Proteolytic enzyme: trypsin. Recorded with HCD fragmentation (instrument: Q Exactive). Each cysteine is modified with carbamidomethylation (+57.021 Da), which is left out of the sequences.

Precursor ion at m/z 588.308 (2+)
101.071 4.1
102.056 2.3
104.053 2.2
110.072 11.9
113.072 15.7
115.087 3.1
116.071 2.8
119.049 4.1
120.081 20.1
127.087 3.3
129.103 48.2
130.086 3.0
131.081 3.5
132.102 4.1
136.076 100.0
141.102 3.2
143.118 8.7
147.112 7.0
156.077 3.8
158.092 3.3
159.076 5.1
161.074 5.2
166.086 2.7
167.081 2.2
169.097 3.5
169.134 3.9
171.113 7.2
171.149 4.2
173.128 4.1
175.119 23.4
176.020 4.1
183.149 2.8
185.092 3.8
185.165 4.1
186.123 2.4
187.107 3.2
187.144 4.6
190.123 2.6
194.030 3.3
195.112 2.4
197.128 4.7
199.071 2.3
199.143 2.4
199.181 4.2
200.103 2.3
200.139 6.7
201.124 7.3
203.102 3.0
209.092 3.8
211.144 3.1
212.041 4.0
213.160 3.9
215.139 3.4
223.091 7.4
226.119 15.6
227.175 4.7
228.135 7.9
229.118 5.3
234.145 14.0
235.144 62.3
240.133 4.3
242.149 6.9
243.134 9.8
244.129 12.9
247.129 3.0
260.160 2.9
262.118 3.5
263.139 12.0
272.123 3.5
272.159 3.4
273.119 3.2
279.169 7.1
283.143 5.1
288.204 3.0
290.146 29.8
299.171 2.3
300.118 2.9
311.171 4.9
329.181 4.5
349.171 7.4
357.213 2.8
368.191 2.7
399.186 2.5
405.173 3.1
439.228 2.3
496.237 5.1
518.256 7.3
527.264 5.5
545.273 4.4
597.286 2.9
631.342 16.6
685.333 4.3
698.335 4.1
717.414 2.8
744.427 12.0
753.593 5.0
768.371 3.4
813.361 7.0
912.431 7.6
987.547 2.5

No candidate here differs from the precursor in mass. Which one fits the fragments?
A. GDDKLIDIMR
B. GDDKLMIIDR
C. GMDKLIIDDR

C, peptide GMDKLIIDDR.

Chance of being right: 0.99
Peaks accounted for:
  175.119 y(1)
  290.146 y(2)
  405.173 y(3)
  518.256 y(4)
  631.342 y(5)
  744.427 y(6)
  987.547 y(8)
  545.273 b(5)
  158.092 y(1)-NH3
  273.119 y(2)-NH3
  527.264 b(5)-H2O
  161.074 a(2)
  104.053 immonium M
Looks chimeric with: YVVDTTFDSK/2 at m/z 587.78, with y(1) 147.112, y(2) 234.145, b(2) 263.139, y(3) 349.171, y(4) 496.237, y(5) 597.286, y(6) 698.335, y(7) 813.361, y(8) 912.431